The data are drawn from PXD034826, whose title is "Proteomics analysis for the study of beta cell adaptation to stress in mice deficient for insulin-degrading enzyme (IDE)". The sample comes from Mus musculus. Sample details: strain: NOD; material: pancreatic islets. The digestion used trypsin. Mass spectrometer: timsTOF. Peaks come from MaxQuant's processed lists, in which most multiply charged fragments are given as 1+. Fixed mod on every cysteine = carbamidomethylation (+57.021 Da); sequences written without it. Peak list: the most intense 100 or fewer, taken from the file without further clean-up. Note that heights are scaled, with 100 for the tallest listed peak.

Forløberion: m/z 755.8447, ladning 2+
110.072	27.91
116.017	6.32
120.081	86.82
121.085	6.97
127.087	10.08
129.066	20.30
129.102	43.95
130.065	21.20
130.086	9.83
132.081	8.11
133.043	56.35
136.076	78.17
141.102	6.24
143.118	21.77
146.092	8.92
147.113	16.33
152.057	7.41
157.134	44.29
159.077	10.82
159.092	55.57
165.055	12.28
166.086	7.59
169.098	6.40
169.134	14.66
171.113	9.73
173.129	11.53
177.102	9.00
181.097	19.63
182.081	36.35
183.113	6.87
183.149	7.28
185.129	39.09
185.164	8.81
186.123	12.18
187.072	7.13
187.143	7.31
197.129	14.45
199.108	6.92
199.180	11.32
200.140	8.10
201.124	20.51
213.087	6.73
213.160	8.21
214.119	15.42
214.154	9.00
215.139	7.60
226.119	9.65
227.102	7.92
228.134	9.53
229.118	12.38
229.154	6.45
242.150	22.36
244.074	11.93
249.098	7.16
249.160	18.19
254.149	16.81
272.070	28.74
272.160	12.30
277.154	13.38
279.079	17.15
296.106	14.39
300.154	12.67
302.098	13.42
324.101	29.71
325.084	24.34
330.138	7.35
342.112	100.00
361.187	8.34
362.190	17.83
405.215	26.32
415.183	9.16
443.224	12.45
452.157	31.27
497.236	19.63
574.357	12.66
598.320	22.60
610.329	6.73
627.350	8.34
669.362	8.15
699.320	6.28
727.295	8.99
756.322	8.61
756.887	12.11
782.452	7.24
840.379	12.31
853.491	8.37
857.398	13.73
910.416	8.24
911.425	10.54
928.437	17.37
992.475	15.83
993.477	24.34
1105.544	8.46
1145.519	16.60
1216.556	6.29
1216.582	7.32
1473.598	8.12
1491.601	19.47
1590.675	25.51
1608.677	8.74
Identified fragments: y2+ = 342.11, imm(Y) = 136.08, imm(C(cam)) = 133.04, a2+ = 157.13, b2+ = 185.13, y1+ = 182.08, y3-H2O+ = 452.16, y2-H2O+ = 324.10, b6-NH3+ = 497.24, b10+ = 928.44, b3-H2O+ = 254.15, b9+ = 857.40, int DDA = 302.10, int DAL = 300.15, b9-NH3+ = 840.38, b3+ = 272.16, int IDDA = 415.18, b7+ = 627.35, b10-H2O+ = 910.42
Sequence: ALSAGNIDDALQCY, confident
PTMs: only the fixed ones
Molecular formula: C63H99N17O24S
Calculated monoisotopic mass: 1509.6770 Da
Share of listed intensity explained: 33%
Bond coverage: 7 of 13
Species: Mus musculus
Order not fixed by the main ion series: A1-L2, A4-I7, L11-Q12